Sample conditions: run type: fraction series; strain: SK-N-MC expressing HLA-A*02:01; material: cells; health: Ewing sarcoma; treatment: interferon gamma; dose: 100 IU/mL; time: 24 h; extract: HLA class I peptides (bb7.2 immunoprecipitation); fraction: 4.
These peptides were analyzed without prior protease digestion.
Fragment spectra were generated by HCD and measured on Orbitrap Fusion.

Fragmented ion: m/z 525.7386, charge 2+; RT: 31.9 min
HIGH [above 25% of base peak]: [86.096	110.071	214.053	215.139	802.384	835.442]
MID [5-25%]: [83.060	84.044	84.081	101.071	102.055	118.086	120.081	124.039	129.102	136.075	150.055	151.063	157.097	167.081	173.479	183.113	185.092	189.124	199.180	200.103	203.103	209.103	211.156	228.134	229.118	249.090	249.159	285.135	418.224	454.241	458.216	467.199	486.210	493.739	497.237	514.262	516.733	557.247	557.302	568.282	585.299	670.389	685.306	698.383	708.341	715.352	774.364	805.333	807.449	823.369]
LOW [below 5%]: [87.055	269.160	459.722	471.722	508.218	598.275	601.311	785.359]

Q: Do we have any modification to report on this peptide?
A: Affirmative: oxidation on M2.

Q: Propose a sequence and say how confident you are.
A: {"TM[Oxidation]SNFHAQV": "near certain, 99%"}

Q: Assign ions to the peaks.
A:
mz,ion
118.086,y1+
454.241,y4+
601.311,y5+
715.352,y6+
802.384,y7+
249.090,b2+
805.333,b7+
467.199,b8++
228.134,y2-H2O+
229.118,y2-NH3+
785.359,y7-NH3+
185.092,b2-CH4SO+
493.739,precursor-CH4SO++
516.733,precursor-H2O++
486.210,int SNFH
84.044,imm. Q-NH3
87.055,imm. N
101.071,imm. Q
110.071,imm. H
120.081,imm. F

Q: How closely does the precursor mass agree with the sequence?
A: A theoretical m/z of 525.7373 puts the error at +2.5 ppm.

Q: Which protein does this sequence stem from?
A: Lysine-specific demethylase RSBN1L (RSBN1L, Q6PCB5), residues 441 to 449.